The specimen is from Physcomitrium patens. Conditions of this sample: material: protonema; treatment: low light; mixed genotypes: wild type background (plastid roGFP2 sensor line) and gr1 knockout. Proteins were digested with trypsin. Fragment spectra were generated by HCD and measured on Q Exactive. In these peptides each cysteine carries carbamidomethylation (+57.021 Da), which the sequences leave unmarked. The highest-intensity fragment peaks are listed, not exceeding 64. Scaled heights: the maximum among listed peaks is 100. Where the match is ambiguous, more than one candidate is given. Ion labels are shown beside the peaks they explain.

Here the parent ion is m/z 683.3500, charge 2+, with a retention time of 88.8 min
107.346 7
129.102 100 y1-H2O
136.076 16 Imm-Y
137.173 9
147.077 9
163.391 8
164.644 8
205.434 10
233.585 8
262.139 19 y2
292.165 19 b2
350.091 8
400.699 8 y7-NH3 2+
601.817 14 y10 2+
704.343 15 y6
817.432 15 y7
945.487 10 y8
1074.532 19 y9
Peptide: YKEQIDDVLDK (confidence 99%)
Mods: none
Calculated monoisotopic mass: 1364.6824 Da
Protein: Calnexin (LOC112279926, A0A2K1KUN5)
Species: Physcomitrium patens
Measured neutral mass: 1364.685 Da
Order taken from the database: D6-L9, D10-K11